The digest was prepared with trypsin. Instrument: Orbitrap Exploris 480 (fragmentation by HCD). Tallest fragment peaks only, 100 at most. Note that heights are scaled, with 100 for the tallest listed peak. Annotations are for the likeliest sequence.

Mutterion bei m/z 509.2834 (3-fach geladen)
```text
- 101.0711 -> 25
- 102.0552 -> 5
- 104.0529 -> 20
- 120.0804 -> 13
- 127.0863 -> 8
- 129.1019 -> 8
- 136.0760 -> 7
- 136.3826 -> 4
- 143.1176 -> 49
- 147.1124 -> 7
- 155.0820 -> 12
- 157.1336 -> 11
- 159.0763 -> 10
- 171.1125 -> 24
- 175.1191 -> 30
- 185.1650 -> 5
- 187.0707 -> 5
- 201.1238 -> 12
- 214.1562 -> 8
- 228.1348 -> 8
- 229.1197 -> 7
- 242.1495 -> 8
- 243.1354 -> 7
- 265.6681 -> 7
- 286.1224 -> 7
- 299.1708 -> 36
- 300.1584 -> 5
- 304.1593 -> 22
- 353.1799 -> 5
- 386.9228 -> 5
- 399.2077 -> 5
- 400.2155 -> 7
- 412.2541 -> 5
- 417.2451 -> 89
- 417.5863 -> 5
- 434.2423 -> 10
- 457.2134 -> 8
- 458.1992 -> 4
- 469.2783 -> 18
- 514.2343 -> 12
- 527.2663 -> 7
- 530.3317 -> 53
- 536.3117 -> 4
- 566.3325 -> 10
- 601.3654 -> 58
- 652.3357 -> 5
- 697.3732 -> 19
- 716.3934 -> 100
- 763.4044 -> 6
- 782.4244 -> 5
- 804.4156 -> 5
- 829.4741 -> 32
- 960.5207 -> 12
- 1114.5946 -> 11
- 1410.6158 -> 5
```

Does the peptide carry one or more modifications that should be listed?
Modifications to report: none.

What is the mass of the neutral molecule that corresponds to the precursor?
1524.828 Da, the result of (m/z minus 1.00728) times 3.

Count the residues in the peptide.
It has 14 residues.

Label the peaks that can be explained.
175.1191 y1+; 304.1593 y2+; 417.2451 y3+; 530.3317 y4+; 265.6681 y4++; 601.3654 y5+; 716.3934 y6+; 829.4741 y7+; 960.5207 y8+; 1114.5946 y10+; 171.1125 b2+; 299.1708 b3+; 412.2541 b4+; 469.2783 b5+; 566.3325 b6+; 697.3732 b7+; 400.2155 y3-NH3+; 143.1176 a2+; 127.0863 internal-GP-CO; 155.0820 internal-GP; 159.0763 internal-DA-CO; 187.0707 internal-DA; 201.1238 internal-LD-CO; 214.1562 internal-QL-CO; 228.1348 internal-VQ; 229.1197 internal-LD; 242.1495 internal-QL; 243.1354 internal-LE; 286.1224 internal-GPM; 399.2077 internal-LGPM; 457.2134 internal-PMLD; 101.0711 imm Q; 102.0552 imm E; 104.0529 imm M

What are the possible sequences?
AVQLGPMLDAILER
Posterior probability: 99%

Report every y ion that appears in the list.
y1, y2, y3, y4, y5, y6, y7, y8 and y10.

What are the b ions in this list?
b2, b3, b4, b5, b6 and b7.

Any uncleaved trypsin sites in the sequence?
Zero missed sites.

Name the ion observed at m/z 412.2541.
Assignment for m/z 412.2541: b4+, i.e. the first 4 residues (AVQL), charge 1+.